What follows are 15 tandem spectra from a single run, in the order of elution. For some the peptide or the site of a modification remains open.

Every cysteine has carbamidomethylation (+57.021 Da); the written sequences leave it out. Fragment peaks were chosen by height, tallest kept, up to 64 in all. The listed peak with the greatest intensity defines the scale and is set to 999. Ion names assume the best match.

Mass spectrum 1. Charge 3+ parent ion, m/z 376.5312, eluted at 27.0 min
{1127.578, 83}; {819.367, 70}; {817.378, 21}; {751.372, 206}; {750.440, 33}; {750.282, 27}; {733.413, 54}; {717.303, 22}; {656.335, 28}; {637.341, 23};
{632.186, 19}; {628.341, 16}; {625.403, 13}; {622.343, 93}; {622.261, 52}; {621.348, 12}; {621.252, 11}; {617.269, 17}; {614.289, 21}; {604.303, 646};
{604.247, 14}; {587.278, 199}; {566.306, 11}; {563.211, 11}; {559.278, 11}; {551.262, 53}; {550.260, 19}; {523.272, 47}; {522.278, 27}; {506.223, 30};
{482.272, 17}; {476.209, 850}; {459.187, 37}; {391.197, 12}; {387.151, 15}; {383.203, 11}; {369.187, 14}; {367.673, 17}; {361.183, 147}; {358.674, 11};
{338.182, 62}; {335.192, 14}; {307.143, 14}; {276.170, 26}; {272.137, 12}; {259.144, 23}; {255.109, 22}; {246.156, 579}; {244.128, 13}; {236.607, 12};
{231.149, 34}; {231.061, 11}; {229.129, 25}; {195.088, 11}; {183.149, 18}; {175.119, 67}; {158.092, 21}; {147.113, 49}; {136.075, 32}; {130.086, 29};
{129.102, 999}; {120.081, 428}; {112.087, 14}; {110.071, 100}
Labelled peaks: y1 +K = 147.113; y3 +TS = 335.192; y5 +SH = 559.278; b2 +DR = 272.137; b3 +P = 369.187; b4 +L = 482.272; b6 +SS = 656.335; y1-18 = 129.102; y1-17 = 130.086; b2-17 = 255.109; a6 = 628.341; precursor = 1127.578; imm. H = 110.071; imm. R-17 = 112.087
What it could be:
1. DRPLSSHTSK: 90%
Chemical formula: C46H78N16O17
Residues whose order the peaks leave open: D1-R2, T8-S9

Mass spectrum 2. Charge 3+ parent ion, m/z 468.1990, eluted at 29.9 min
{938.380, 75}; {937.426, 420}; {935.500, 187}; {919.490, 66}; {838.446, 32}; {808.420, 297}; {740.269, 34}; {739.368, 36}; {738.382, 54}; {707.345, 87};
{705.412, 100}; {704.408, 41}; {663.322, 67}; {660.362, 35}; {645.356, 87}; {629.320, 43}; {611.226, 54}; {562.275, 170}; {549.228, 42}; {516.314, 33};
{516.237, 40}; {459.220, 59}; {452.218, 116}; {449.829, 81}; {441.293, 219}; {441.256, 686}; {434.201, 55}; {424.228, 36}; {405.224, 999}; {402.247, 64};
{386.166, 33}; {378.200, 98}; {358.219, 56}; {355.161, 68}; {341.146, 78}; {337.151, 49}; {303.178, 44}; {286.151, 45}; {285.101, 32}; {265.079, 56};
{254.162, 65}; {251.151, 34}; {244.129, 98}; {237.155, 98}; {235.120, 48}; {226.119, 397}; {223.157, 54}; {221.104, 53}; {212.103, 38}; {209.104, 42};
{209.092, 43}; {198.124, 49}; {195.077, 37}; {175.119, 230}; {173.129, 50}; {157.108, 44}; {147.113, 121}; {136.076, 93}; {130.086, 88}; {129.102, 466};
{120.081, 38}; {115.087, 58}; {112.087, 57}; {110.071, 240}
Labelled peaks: y1 +R = 175.119; y2 +Q = 303.178; y3 +V = 402.247; y4 +C = 562.275; y5 +T = 663.322; b2 +M[Oxidation]H = 285.101; b5 +PDN = 611.226; b6 +E = 740.269; y1-18 = 157.108; y2-17 = 286.151; b2-64 = 221.104; imm. H = 110.071; imm. R-17 = 112.087
What it could be:
1. M[Oxidation]HPDNETCVQR: 90%
Chemical formula: C54H87N19O21S2
Residues whose order the peaks leave open: M1-H2, P3-N5

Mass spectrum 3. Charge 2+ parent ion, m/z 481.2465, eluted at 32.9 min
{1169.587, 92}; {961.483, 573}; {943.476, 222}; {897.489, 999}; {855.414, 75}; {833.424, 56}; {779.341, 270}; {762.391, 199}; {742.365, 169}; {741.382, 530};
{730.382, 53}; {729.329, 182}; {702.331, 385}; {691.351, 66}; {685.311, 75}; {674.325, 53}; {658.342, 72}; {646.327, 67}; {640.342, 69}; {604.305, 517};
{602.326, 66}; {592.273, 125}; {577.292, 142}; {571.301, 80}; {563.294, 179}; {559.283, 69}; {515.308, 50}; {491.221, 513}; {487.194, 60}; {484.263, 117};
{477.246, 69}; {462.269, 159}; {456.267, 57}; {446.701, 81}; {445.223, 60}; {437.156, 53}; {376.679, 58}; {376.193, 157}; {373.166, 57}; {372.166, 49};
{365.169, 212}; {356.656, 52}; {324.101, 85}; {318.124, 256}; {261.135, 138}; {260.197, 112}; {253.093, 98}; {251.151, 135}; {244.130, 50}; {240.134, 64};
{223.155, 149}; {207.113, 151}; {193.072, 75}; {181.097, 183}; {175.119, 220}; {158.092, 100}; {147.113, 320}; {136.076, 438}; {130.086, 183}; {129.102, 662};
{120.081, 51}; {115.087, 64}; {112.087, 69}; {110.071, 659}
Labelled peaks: y2 +PQ = 244.130; y4 +YR = 563.294; y5 +Q = 691.351; y6 +A = 762.391; y7 +A = 833.424; y5-17 = 674.325; precursor = 961.483; imm. R-17 = 112.087; imm. Y = 136.076
What it could be:
1. QAAQYRPQ: 80%

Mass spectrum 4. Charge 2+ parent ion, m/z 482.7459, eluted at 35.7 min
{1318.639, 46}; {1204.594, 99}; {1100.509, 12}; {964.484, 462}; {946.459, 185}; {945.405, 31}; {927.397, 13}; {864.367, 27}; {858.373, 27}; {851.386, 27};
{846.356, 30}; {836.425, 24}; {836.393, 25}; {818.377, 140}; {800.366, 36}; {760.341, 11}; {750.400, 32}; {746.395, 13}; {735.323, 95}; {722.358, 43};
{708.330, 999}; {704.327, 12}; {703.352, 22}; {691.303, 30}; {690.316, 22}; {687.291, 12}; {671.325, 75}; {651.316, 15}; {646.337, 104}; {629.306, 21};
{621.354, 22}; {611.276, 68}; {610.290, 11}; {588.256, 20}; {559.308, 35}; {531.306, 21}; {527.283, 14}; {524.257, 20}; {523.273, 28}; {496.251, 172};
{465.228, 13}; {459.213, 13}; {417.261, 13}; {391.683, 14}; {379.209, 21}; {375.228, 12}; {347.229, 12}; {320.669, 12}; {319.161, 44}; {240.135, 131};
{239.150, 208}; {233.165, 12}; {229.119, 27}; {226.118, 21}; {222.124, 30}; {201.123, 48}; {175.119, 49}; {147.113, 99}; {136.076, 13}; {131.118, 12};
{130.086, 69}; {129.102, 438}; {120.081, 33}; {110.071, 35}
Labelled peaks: y1 +K = 147.113; y3 +GD = 319.161; b3 +RFL = 417.261; b4 +N = 531.306; b5 +D = 646.337; b6 +G = 703.352; b7 +D = 818.377; y1-18 = 129.102; y1-17 = 130.086; b5-17 = 629.306; b7-18 = 800.366; precursor = 964.484; imm. F = 120.081
What it could be:
1. RFLNDGDK: 70%

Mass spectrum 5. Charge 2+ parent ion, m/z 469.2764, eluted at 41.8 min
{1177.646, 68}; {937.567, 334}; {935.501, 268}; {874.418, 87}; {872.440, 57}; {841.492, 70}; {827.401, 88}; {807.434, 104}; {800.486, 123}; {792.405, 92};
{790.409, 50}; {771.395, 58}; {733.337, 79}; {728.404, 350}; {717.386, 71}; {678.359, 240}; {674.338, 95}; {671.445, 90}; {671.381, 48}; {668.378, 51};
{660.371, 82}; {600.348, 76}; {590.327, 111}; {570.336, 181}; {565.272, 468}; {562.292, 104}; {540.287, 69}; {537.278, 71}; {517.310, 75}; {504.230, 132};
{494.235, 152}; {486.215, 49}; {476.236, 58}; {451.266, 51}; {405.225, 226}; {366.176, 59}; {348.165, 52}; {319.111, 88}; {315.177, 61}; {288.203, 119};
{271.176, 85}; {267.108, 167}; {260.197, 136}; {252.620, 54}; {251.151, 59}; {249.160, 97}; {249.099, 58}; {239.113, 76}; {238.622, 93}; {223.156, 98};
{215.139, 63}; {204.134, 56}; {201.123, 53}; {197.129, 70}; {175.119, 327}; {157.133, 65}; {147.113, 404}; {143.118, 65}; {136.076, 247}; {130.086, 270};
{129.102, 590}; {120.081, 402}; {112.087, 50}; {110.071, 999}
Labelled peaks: y1 +K = 147.113; y2 +L = 260.197; y6 = 671.445; y7 +E = 800.486; b2 +HE = 267.108; b3 +V = 366.176; b4 +Q = 494.235; b5 +A = 565.272; b6 +I = 678.359; y1-18 = 129.102; y1-17 = 130.086; b2-18 = 249.099; b3-18 = 348.165; a2 = 239.113; a5 = 537.278; imm. H = 110.071
What it could be:
1. HEVQAILK: 99%
Chemical formula: C42H72N12O12
Residues whose order the peaks leave open: none

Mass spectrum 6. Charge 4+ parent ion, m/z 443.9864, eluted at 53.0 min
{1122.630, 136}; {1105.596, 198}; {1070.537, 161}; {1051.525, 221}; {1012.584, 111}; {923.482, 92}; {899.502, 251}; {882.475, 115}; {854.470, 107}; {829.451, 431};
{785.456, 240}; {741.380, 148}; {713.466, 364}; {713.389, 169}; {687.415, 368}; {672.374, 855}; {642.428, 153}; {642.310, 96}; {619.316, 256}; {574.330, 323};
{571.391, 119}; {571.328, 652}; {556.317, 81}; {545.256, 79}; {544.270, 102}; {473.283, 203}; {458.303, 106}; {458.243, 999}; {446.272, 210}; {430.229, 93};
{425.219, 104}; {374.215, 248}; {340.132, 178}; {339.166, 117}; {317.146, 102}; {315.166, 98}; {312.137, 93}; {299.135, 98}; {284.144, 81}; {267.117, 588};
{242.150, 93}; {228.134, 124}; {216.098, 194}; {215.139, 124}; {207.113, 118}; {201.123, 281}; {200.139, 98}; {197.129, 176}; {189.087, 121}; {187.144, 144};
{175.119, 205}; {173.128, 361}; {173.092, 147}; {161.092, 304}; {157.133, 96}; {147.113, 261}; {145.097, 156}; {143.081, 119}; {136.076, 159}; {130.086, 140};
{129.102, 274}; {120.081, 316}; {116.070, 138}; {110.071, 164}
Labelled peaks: y1 +R = 175.119; y4 +GAA = 374.215; y5 +V = 473.283; b5 = 545.256; b6 +P = 642.310; b7 +V = 741.380; b8 +L = 854.470; b10 +SE = 1070.537; b9-18 = 923.482; a7 = 713.389; imm. H = 110.071
What it could be:
1. VHGHNPVLSEMVVGAAR: 90%
Chemical formula: C76H125N25O22S
Residues whose order the peaks leave open: V1-N5, S9-E10, M11-V12, G14-A16

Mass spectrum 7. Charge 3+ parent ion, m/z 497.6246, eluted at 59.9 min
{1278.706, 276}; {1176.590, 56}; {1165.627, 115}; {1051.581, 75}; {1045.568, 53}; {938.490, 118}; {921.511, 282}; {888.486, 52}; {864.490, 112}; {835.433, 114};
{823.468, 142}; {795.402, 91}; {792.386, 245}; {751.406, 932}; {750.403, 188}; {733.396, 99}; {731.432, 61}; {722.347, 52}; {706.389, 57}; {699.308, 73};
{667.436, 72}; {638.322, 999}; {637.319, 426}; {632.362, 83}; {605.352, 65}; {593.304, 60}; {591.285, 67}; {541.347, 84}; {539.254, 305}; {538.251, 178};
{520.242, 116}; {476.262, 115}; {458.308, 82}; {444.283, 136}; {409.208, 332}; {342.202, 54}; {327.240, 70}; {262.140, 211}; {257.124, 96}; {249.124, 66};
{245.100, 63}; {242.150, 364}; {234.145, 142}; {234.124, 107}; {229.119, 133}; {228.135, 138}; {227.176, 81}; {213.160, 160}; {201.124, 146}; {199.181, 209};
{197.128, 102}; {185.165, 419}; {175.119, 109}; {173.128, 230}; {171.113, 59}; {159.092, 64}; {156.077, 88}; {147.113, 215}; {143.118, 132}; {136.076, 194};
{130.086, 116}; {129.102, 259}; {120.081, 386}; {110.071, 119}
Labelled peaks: y1 +K = 147.113; y2 +S = 234.145; y4 +PI = 444.283; y7 +HIE = 823.468; y8 +D = 938.490; y9 +I = 1051.581; y10 +N = 1165.627; y11 +L = 1278.706; b2 +VI = 213.160; y1-18 = 129.102; y1-17 = 130.086; a2 = 185.165; imm. H = 110.071
What it could be:
1. VILNIDHIEPISK: 99%
Chemical formula: C68H115N17O20
Residues whose order the peaks leave open: V1-I2, H7-E9, P10-I11

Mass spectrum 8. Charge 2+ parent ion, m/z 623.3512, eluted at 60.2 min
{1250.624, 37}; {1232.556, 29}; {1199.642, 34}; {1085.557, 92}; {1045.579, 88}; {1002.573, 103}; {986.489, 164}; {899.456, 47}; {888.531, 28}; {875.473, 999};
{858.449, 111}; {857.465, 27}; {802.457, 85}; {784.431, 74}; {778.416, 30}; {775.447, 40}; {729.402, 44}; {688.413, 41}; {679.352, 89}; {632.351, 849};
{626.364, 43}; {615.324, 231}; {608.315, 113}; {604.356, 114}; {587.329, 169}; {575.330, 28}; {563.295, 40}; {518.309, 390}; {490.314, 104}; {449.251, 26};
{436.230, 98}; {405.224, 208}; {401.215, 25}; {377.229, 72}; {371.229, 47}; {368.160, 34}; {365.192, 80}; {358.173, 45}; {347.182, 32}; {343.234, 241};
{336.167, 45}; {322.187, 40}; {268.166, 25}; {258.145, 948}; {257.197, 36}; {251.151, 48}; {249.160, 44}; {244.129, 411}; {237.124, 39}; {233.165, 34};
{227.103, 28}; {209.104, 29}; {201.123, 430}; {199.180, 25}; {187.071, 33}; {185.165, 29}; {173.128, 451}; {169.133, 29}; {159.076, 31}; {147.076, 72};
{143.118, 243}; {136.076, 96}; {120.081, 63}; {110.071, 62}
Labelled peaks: y1 +Q = 147.076; y2 +P = 244.129; y3 +N = 358.173; y5 +HL = 608.315; y6 +A = 679.352; y7 +V = 778.416; y8 +P = 875.473; y10 +GI = 1045.579; b2 +SL = 201.123; b3 +G = 258.145; b4 +I = 371.229; b8 = 775.447; b9 +L = 888.531; b10 +N = 1002.573; y2-17 = 227.103; y8-17 = 858.449; a2 = 173.128; a4 = 343.234; int. AH = 209.104; int. HL = 251.151; int. GIP = 268.166; int. AHL = 322.187; int. HLN = 365.192; int. PVAH = 405.224; int. AHLN = 436.230; int. PVAHL = 518.309; int. PVAHLN = 632.351; imm. H = 110.071
What it could be:
1. SLGIPVAHLNPQ: 99%
Chemical formula: C56H92N16O16
Residues whose order the peaks leave open: S1-L2

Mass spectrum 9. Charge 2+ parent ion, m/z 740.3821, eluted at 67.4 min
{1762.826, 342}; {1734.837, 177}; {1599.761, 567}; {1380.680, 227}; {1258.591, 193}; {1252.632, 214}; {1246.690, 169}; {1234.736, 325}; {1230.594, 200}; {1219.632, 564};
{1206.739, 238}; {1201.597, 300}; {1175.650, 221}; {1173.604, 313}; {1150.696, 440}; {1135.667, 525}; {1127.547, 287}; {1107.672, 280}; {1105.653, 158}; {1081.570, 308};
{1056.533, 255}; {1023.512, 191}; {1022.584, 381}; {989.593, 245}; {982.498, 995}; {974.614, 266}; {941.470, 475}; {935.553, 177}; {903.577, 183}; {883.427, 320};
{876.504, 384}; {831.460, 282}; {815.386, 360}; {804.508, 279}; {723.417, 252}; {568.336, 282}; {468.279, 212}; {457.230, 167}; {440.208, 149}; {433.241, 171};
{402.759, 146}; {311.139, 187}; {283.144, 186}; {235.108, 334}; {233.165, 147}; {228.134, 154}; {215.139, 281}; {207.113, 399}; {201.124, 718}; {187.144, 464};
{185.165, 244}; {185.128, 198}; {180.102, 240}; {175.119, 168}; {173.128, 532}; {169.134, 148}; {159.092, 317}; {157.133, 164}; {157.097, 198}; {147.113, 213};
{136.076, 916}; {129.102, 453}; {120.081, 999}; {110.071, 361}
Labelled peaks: y7 = 883.427; y8 +V = 982.498; y9 +V = 1081.570; y11 +GN = 1252.632; y13 +GA = 1380.680; b2 +VG = 157.097; b3 +A = 228.134; b12 = 1201.597; a2 = 129.102; a12 = 1173.604; imm. F = 120.081
What it could be:
1. VGAGNVVDREGFLF: 99%
Chemical formula: C67H102N18O20
Residues whose order the peaks leave open: G4-N5, D8-F12, L13-F14

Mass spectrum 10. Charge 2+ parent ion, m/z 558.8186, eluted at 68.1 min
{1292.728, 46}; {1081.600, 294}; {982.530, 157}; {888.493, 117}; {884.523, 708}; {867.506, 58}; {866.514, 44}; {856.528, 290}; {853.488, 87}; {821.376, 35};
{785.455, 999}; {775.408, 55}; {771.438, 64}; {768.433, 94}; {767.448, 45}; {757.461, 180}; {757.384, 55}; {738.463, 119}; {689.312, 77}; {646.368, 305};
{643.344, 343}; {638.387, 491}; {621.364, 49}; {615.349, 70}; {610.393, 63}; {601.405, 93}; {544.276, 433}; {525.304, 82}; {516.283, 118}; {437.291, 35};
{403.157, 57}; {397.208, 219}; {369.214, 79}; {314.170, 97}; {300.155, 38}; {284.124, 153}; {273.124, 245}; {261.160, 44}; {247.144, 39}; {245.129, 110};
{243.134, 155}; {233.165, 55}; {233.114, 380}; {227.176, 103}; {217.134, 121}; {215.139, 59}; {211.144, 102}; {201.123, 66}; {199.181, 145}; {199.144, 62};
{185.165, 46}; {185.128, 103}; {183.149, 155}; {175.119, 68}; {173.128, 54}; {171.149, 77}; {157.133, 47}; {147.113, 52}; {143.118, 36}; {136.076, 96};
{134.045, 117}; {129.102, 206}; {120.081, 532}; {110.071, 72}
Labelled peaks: y1 +D = 134.045; y2 +V = 233.114; b5 = 525.304; b6 +L = 638.387; b7 +F = 785.455; b8 +V = 884.523; y3-18 = 314.170; b6-17 = 621.364; b7-18 = 767.448; b7-17 = 768.433; b8-18 = 866.514; a6 = 610.393; a7 = 757.461; a8 = 856.528; int. PDA = 284.124; int. DAL = 300.155; int. LPDA = 397.208; int. PDALF = 544.276; int. PDALFV = 643.344; imm. F = 120.081
What it could be:
1. KLPDALFVVD: 99%
Chemical formula: C53H85N11O15
Residues whose order the peaks leave open: K1-A5

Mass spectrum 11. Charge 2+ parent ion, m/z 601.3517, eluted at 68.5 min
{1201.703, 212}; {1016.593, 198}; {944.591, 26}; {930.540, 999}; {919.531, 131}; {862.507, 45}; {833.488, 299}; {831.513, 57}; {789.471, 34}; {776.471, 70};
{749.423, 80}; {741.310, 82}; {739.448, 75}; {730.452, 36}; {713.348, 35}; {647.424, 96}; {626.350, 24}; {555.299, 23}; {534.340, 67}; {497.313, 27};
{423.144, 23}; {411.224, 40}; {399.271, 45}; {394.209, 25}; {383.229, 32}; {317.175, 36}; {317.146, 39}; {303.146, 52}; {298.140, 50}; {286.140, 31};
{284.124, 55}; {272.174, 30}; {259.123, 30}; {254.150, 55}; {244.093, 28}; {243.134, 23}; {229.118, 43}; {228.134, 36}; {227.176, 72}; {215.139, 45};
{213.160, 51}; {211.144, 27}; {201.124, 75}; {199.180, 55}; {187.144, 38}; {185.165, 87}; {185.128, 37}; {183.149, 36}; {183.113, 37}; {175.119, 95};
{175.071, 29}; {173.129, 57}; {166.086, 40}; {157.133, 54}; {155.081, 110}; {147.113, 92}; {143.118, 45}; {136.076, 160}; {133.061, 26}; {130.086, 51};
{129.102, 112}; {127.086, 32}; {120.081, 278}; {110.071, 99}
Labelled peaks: y1 +R = 175.119; y4 +FIV = 534.340; y5 +L = 647.424; y6 +E = 776.471; y7 +G = 833.488; y8 +P = 930.540; b3-18 = 254.150; int. PGE = 284.124; imm. F = 120.081
What it could be:
1. GTLPGELFIVR: 99%
Chemical formula: C56H92N14O15
Residues whose order the peaks leave open: G1-L3, F8-V10

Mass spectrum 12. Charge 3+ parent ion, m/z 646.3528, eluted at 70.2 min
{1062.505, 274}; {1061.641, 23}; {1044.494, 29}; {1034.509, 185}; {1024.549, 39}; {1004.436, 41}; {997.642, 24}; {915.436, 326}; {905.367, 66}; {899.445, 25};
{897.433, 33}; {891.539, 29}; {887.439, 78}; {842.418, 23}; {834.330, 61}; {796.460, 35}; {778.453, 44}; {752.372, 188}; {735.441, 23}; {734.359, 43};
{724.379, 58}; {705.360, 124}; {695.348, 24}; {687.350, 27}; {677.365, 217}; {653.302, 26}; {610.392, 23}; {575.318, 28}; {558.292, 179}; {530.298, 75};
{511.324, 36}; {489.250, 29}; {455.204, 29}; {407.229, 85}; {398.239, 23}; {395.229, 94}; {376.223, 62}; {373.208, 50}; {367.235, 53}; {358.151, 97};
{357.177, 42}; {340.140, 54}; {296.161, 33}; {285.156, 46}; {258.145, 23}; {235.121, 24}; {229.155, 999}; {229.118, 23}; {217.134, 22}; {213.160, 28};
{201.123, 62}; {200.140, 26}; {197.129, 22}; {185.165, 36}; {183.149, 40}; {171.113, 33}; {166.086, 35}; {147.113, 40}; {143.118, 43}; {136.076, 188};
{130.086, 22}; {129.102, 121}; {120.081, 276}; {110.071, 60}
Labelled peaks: y1 +K = 147.113; y3 +PE = 373.208; y7 = 834.330; y8 +A = 905.367; y9 +V = 1004.436; b2 +VL = 213.160; b6 = 511.324; b7 +V = 610.392; y1-18 = 129.102; y1-17 = 130.086; y2-18 = 258.145; a2 = 185.165
What it could be:
1. VLAAVGVPLIVAGCEDPEK: 90%
Chemical formula: C86H145N21O27S
Residues whose order the peaks leave open: V1-L2, A3-G6, P8-I10, G13-D16, P17-E18

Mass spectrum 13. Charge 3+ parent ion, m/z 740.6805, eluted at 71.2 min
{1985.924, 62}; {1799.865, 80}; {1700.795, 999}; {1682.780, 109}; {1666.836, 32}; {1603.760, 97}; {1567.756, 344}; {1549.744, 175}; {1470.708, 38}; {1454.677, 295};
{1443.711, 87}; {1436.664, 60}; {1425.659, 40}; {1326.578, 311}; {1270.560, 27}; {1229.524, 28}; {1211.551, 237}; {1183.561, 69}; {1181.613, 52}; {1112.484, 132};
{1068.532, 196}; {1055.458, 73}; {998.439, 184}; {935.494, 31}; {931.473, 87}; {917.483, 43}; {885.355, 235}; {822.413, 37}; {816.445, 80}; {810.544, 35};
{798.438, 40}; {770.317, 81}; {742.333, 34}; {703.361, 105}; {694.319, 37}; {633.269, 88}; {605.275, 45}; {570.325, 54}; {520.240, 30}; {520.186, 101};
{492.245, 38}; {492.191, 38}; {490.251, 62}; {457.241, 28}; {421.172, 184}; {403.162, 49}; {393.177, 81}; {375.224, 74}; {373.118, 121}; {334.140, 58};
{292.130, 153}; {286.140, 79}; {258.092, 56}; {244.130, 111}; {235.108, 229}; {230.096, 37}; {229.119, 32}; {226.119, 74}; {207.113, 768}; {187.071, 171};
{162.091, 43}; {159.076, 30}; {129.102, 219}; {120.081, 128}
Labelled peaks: y3 +KLD = 375.224; y4 +D = 490.251; y7 +GGV = 703.361; y8 +I = 816.445; y9 +D = 931.473; y10 +H = 1068.532; y11 +L = 1181.613; y13 +DF = 1443.711; y15 +PC = 1700.795; y16 +V = 1799.865; y18 +GE = 1985.924; b2 +SF = 235.108; b3 +G = 292.130; b4 +E = 421.172; b5 +V = 520.240; y2-18 = 229.119; y8-18 = 798.438; y15-18 = 1682.780; b4-18 = 403.162; a2 = 207.113; a4 = 393.177; a5 = 492.245; int. GE-28 = 159.076; int. GE = 187.071; int. PC-28 = 230.096; int. DK = 244.130; int. PC = 258.092; int. GEV = 286.140; int. FGE = 334.140; int. PCD = 373.118; int. PCDF = 520.186; int. PCDFL = 633.269; imm. F = 120.081
What it could be:
1. SFGEVPCDFLHDIGGVDKLD: 99%
Chemical formula: C98H146N24O33S
Residues whose order the peaks leave open: S1-F2, P6-C7, D8-F9, G14-V16, K18-D20

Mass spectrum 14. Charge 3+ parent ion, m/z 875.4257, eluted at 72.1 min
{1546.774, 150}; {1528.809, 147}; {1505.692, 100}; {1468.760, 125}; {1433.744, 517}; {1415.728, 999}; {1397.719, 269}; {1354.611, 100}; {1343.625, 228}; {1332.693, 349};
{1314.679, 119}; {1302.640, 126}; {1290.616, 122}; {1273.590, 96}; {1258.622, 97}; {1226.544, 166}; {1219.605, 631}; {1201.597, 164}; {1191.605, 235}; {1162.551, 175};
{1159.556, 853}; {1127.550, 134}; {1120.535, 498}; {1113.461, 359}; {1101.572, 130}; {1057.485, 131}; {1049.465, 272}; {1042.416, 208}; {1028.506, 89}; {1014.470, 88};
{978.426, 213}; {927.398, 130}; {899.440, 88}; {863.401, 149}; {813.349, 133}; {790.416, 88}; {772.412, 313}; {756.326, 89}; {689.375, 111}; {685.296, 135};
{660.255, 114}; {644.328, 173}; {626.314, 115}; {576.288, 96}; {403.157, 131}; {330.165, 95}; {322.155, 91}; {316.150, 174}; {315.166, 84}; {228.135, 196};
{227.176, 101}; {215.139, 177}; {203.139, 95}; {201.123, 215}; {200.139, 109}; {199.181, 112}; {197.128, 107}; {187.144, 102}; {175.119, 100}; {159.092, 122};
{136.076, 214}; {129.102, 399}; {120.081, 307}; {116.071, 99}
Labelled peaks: y1 +R = 175.119; y2 +M[Oxidation] = 322.155; y5 +FTD = 685.296; y6 +A = 756.326; y7 +G = 813.349; y8 +N = 927.398; y9 +D = 1042.416; y10 +A = 1113.461; y11 +L = 1226.544; y12 +Q = 1354.611; b7 = 660.255; b11 = 1057.485; b14 +LVQ = 1397.719; y8-64 = 863.401; y9-64 = 978.426; y10-64 = 1049.465; y11-64 = 1162.551; y21-18^2 = 1101.572; imm. F = 120.081
What it could be:
1. NSDSANAIQVGLVQLADNGAFTDM[Oxidation]R as its M+1 isotope: 90%
Chemical formula: C108H175N33O41S
Residues whose order the peaks leave open: N1-A7, I8-G11, L12-V13, F21-D23

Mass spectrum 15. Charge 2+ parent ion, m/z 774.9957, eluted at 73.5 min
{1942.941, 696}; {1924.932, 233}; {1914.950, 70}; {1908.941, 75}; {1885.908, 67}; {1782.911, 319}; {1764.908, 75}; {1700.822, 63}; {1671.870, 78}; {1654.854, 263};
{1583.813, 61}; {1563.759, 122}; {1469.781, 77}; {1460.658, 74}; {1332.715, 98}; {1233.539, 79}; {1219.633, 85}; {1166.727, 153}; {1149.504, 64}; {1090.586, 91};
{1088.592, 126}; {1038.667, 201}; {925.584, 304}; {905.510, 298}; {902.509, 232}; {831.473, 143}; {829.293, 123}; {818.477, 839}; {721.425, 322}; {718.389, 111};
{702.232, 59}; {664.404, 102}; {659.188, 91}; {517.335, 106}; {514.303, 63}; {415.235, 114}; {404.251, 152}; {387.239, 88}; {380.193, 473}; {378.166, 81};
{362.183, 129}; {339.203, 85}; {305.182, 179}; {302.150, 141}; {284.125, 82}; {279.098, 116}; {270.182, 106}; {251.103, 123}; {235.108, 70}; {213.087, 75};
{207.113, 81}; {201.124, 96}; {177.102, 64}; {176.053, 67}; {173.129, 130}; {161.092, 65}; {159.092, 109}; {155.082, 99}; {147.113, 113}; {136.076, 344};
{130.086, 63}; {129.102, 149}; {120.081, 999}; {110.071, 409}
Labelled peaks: y9 = 925.584; y10 +L = 1038.667; y11 +Q = 1166.727; b3 +GIV = 270.182; b7-17 = 664.404
What it could be:
1. GIVLQLGAVRPIVLT: 65%

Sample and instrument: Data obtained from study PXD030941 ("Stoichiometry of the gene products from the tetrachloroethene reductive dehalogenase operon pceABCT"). Cell-free extracts and soluble and membrane fractions from cultures grown on H2 with tetrachloroethene were analysed by discovery shotgun proteomics. These runs guided peptide selection for a targeted, heavy-peptide quantification. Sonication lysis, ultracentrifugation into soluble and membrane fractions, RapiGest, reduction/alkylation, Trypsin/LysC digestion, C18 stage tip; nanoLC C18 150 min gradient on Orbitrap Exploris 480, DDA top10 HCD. Proteins were proteolysed with trypsin. Measurements were performed with Orbitrap Exploris 480 as the instrument.